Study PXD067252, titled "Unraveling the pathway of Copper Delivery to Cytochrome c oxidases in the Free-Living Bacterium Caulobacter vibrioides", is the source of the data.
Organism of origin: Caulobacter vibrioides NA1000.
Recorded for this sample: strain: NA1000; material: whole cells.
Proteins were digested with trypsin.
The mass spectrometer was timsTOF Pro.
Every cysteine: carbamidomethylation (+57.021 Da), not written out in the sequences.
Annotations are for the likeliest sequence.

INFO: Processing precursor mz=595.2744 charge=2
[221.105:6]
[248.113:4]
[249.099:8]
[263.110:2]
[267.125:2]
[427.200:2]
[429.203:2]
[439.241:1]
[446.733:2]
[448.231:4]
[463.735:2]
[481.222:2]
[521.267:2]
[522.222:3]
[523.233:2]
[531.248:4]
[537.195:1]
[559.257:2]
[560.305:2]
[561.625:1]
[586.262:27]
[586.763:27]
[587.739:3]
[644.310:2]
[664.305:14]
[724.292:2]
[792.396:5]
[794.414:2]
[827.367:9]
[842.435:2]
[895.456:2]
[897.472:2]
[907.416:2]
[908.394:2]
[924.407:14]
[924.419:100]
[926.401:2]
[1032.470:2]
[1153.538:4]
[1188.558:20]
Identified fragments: 248.113 [b2-H2O], 249.099 [b2-NH3], 448.231 [y3], 531.248 [y8^2], 559.257 [y4-H2O], 586.262 [parent-H2O^2], 586.763 [parent-NH3^2], 664.305 [y5], 827.367 [y6], 924.419 [y7]
Shortlist:
* QHPYSEWSR (0.99)
Mods: none | Formula: C53H72N16O16 | Monoisotopic mass: 1188.5312 Da | Bond coverage: 5 of 8 | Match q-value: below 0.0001 | Protein's organism: Caulobacter vibrioides